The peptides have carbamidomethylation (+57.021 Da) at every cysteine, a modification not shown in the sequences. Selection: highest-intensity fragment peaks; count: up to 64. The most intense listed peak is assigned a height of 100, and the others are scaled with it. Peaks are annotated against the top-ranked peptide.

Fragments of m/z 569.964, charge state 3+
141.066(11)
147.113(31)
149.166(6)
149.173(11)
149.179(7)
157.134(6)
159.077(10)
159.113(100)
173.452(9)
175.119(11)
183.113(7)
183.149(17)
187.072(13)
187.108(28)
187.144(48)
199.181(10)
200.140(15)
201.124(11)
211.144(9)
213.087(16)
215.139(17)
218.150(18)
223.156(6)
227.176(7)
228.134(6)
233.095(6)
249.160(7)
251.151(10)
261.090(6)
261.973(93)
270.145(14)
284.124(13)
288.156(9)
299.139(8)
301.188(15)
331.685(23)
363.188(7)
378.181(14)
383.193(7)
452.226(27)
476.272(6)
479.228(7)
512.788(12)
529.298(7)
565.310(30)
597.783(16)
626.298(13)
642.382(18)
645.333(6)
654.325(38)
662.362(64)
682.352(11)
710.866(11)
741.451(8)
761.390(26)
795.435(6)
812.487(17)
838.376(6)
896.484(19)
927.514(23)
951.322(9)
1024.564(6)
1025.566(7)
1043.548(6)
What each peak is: 159.113 [a2] | 654.325 [y11++] | 147.113 [y1] | 187.108 [b2] | 761.390 [y13++] | 218.150 [y2] | 597.783 [y10++] | 200.140 [y2-H2O] | 378.181 [y3] | 270.145 [b3-H2O] | 626.298 [y5] | 201.124 [y2-NH3] | 710.866 [y12++] | 288.156 [b3] | 479.228 [y4] | 838.376 [y7]
Call: SVTIIAREPDFTCAK
ID confidence: 99%
Modifications: only the fixed ones
Calculated mass: 1706.8662 Da
Matched intensity: 34%
Protein's organism: Fusobacterium nucleatum
Observed mass: 1706.870 Da
Residues whose order the peaks leave open: S1-V2, A6-E8, P9-D10

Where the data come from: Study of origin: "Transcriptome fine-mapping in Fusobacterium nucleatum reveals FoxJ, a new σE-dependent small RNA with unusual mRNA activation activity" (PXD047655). This one is from Fusobacterium nucleatum subsp. nucleatum ATCC 23726. Protease: trypsin. These are HCD spectra acquired on Orbitrap Fusion.